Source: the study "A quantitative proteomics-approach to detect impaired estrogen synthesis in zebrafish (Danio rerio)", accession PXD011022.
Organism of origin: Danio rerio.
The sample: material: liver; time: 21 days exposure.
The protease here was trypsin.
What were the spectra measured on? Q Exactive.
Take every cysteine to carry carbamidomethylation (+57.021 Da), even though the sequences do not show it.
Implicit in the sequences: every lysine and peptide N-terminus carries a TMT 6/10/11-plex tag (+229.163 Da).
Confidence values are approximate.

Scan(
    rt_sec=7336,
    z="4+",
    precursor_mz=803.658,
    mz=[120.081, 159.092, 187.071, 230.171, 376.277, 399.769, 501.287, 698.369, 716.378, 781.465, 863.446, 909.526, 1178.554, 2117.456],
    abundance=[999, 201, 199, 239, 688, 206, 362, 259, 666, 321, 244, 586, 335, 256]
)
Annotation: 376.277 = y1, 781.465 = y4, 909.526 = y5, 501.287 = b3, 716.378 = b5, 863.446 = b6, 1178.554 = b9, 698.369 = b5-H2O, 187.071 = int AD, 120.081 = immonium F, 230.171 = cleaved tag
Possible sequences:
1) GVDNTFADELMELSTALEHQEYIK | probable, 90%
Elemental formula: C136[13C]8H225N31[15N]2O47S
Backbone bonds with an ion: 7 of 23
Precursor neutral mass: 3210.603 Da